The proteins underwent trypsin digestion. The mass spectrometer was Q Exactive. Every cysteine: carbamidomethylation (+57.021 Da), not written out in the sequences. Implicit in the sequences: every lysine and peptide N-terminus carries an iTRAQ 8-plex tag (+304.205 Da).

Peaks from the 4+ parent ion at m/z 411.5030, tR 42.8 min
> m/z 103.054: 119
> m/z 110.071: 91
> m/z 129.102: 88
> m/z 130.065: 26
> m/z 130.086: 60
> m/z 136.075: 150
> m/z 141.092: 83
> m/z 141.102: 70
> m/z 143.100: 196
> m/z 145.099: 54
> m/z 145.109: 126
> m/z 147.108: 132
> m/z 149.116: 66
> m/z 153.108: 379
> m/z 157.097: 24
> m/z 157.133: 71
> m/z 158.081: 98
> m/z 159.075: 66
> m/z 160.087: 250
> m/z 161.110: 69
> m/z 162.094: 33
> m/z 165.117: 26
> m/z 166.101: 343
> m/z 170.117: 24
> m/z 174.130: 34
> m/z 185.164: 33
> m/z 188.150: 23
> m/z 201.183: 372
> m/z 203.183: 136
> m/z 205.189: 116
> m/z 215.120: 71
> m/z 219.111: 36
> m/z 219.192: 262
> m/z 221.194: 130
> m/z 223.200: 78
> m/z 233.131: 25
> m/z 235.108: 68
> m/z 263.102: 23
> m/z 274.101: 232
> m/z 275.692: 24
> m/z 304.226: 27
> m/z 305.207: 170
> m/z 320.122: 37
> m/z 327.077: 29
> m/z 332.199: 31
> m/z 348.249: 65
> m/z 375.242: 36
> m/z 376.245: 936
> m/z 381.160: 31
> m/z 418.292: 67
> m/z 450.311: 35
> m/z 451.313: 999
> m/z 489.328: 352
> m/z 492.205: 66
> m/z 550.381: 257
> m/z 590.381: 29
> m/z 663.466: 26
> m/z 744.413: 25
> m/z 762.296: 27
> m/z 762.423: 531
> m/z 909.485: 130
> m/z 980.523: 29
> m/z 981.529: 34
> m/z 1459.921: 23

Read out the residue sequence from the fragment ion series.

For precursor m/z 411.5030 and charge 4+: neutral mass 1641.983 Da.

y ions, from the C-terminus, starting at water plus a proton (19.018):
y1 451.313: +432.295 = K(+304.21)
y2 550.381: +99.068 = V
y3 663.466: +113.085 = L/I
The gap from the last y ion to the whole peptide (MH+) is 979.52, which corresponds to an unresolved gap

Take a proton (1.007) as the start and read the b series from the N-terminus:
b1 376.245: +375.238 = A with the terminal +304.21
b2 489.328: +113.083 = L/I
b3 590.381: +101.053 = T
b5 762.423: +172.042 = possibly D + G
b6 909.485: +147.062 = F
b7 980.523: +71.038 = A
MH+ minus water minus the last b ion: 644.46 = an unresolved gap

What the steps support is ALT[172.042]FALVK; they leave the rest open. Read L as L or I.

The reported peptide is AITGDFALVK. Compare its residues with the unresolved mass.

172.042 = GD (calculated 172.048)
Peptide mass: 1641.992 Da (calculated).

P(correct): 99%
Fragment annotation: int. TG = 159.075 | int. FA = 219.111 | int. DF = 263.102 | int. TGD = 274.101 | y2^2 = 275.692 | cleaved tag = 305.207 | int. GDF = 320.122 | a1 = 348.249 | b1 = 376.245 | y1 = 451.313 | b2 = 489.328 | y2 = 550.381 | b3 = 590.381 | y3 = 663.466 | b5-H2O = 744.413 | b5 = 762.423 | b6 = 909.485 | b7 = 980.523 | b7 isotope = 981.529